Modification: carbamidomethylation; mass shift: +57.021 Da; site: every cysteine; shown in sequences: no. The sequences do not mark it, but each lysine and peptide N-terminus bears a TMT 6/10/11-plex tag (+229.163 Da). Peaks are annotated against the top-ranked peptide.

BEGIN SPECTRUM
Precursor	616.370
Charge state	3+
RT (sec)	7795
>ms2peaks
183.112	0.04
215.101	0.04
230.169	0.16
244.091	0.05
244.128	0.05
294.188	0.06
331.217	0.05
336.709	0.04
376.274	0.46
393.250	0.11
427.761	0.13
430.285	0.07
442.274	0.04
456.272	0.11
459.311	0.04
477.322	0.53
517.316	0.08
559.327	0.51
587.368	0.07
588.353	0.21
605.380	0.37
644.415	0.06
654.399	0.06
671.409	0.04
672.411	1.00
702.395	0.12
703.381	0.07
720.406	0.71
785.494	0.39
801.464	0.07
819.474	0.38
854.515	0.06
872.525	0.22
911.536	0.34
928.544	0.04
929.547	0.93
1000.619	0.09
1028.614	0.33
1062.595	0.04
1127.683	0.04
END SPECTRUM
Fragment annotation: 376.27 is y1 +K, 477.32 is y2 +T, 605.38 is y3 +Q, 720.41 is y4 +D, 819.47 is y5 +V, 1062.60 is y8 +SGV, 331.22 is b1 +T, 430.29 is b2 +V, 559.33 is b3 +E, 672.41 is b4 +L, 785.49 is b5 +L, 872.53 is b6 +S, 929.55 is b7 +G, 1028.61 is b8 +V, 1127.68 is b9 +V, 459.31 is y2-H2O, 587.37 is y3-H2O, 294.19 is y3-H2O²⁺, 702.40 is y4-H2O, 703.38 is y4-NH3, 801.46 is y5-H2O, 654.40 is b4-H2O, 854.52 is b6-H2O, 911.54 is b7-H2O, 644.42 is a4, 1000.62 is a8, 215.10 is internal-VD, 244.09 is internal-DQ, 244.13 is internal-SGV, 230.17 is cleaved tag
Match: TVELLSGVVDQTK
Reliability: 99%
Mods: only the fixed ones
Formula: C76[13C]8H145N17[15N]2O26
Share of listed intensity explained: 90%
Backbone bonds with an ion: 12 of 12
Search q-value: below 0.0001
Protein: EF-hand domain-containing protein (SLC25A13, A0ABI7WB65)
Residues: 73-85
Species: Felis catus
Precursor neutral mass: 1846.088 Da
Residues the ladder does not order: none

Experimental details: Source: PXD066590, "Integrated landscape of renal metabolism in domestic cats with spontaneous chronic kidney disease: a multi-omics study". Sample species: Felis catus. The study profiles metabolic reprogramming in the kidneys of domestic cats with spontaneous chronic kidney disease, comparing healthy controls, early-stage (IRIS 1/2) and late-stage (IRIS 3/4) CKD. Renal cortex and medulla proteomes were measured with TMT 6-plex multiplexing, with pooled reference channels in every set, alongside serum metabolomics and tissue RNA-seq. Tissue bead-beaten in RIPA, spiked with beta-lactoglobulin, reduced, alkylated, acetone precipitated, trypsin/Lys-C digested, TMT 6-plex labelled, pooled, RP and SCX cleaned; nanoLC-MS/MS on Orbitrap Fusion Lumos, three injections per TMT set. Sample conditions: material: kidney cortex. Proteolysis: trypsin. Acquisition instrument: Orbitrap Fusion Lumos.